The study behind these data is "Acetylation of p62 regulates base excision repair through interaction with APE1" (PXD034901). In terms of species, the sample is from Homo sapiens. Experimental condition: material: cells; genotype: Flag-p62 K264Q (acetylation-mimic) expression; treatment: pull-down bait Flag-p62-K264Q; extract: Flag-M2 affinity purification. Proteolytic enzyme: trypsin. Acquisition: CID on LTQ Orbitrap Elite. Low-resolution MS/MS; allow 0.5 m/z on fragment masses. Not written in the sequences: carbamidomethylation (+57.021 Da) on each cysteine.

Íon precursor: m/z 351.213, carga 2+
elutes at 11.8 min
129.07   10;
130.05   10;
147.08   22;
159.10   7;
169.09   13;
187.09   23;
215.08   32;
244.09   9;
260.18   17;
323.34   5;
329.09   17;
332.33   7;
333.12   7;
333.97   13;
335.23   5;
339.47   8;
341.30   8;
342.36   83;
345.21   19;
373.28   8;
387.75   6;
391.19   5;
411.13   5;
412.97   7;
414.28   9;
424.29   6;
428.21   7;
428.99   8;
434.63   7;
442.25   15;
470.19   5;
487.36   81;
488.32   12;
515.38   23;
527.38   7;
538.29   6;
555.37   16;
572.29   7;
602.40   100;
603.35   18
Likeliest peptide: EGAALLK, high
Modifications: none; Theoretical neutral mass: 700.4119 Da; Matched intensity: 43%; Cleavages seen: 5 of 6; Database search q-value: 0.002; Protein's organism: Homo sapiens; Stretches of unproven order: none
Marked peaks:
- 129.07: y1-H2O
- 130.05: y1-NH3
- 147.08: y1
- 159.10: a2
- 169.09: b2-H2O
- 187.09: b2
- 260.18: y2
- 329.09: b4
- 342.36: p-H2O++
- 373.28: y3
- 414.28: a5
- 424.29: b5-H2O
- 442.25: b5
- 515.38: y5
- 527.38: a6
- 555.37: b6 or y6-NH3
- 572.29: y6